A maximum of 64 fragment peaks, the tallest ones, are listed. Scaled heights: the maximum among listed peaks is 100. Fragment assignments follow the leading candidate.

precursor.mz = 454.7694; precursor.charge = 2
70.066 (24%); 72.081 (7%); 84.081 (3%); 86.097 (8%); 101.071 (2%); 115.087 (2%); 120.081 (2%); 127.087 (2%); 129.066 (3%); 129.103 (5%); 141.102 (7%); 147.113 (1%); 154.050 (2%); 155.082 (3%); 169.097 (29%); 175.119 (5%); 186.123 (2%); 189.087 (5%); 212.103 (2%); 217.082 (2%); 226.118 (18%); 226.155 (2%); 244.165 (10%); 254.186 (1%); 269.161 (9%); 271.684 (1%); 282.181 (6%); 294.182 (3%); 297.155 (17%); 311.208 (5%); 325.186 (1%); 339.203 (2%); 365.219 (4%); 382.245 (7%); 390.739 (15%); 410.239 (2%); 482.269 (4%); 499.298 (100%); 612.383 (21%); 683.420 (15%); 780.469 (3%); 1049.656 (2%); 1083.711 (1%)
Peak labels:
175.119,y1 +R
499.298,y4 +PNL
612.383,y5 +I
683.420,y6 +A
780.469,y7 +P
390.739,y7++
129.066,b2 +AG
226.118,b3 +P
297.155,b4 +A
410.239,b5 +I
482.269,y4-NH3
101.071,a2
269.161,a4
382.245,a5
127.087,internal GP-CO
141.102,internal PA-CO
155.082,internal GP
169.097,internal PA
212.103,internal PN
282.181,internal PAI
325.186,internal IPN
339.203,internal GPAI
70.066,imm P
86.097,imm L/I
Peptide: AGPAIPNLR (prob. 0.99)
Mods: none
Molecular formula: C40H69N13O11
Calculated mass: 907.5240 Da
Share of listed intensity explained: 84%
Bond coverage: 5 of 8
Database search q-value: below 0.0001
Protein: Serine/threonine-protein phosphatase 2A activator (SMACR_02986, A0A8S8ZUS2)
Observed mass: 907.524 Da

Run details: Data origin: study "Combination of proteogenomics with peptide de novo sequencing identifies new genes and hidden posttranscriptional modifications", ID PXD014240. The sample analysed here came from Sordaria macrospora. Conditions of this sample: strain: R19027 (wild type); genotype: wild type; genome: PRJNA391581; material: mycelium; time: 7 days; medium: BMM liquid medium; method: trypsin digestion, pH 8. Enzyme: trypsin.